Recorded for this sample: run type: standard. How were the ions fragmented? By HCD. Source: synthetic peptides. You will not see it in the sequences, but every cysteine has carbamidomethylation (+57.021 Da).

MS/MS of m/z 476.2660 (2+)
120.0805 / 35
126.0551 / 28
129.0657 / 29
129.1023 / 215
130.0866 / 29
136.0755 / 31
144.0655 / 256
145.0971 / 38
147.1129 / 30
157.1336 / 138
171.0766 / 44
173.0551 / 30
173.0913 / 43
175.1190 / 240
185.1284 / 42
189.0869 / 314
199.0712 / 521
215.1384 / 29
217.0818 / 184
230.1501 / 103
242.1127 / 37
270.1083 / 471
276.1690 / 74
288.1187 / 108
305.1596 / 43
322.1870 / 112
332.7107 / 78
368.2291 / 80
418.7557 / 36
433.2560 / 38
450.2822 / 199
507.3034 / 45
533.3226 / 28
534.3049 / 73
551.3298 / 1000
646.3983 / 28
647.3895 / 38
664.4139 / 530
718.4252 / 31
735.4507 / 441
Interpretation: DTAITKFR
Confidence in the match: almost certain
Formula: C42H70N12O13
Error: -1.1 ppm
Intensity explained: 87%
Neutral mass: 950.517 Da
Marked peaks: 120.0805 imm. F, 145.0971 int(TA-CO), 157.1336 int(AI-CO), 173.0913 int(TA), 175.1190 y1, 185.1284 int(AI), 189.0869 a2, 199.0712 b2-H2O, 215.1384 int(IT), 217.0818 b2, 230.1501 int(TK), 270.1083 b3-H2O, 276.1690 y4(2+), 288.1187 b3, 305.1596 y2-NH3, 322.1870 y2, 332.7107 y5(2+), 368.2291 y6(2+), 418.7557 y7(2+), 433.2560 y3-NH3, 450.2822 y3, 533.3226 y4-H2O, 534.3049 y4-NH3, 551.3298 y4, 646.3983 y5-H2O, 647.3895 y5-NH3, 664.4139 y5, 718.4252 y6-NH3, 735.4507 y6